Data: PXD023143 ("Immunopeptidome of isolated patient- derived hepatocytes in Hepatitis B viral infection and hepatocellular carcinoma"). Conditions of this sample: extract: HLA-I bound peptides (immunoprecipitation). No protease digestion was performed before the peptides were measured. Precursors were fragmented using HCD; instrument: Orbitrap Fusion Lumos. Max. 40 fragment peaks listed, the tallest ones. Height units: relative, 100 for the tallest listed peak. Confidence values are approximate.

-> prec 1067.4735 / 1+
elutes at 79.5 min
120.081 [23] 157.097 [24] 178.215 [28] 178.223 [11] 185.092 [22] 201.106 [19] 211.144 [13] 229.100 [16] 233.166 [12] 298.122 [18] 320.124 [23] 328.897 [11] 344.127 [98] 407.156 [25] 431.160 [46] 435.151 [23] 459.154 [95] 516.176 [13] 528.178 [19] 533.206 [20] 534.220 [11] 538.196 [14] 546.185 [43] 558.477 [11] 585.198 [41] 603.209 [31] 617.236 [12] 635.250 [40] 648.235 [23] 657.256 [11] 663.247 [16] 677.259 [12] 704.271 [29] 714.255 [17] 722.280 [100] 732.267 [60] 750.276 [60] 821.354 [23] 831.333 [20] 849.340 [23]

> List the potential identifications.
SPMDDGFVSL, 99%

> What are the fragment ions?
- a7, 722.280
- internal PMD, 344.127
- internal PMDD, 459.154
- b7, 750.276
- b7-H2O, 732.267
- b4, 431.160
- b5, 546.185
- b6-H2O, 585.198
- b6, 603.209
- a2, 157.097
- b8, 849.340
- internal DGF, 320.124
- Imm-F, 120.081
- a8, 821.354
- internal DDGF, 435.151
- b2, 185.092
- b8-H2O, 831.333
- b5-H2O, 528.178
- internal PMDDGF, 663.247
- internal PMDDG, 516.176

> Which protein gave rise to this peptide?
Protein farnesyltransferase/geranylgeranyltransferase type-1 subunit alpha (FNTA, P49354), residues 49 to 58.

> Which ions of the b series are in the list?
b2, b4, b5, b6, b7 and b8.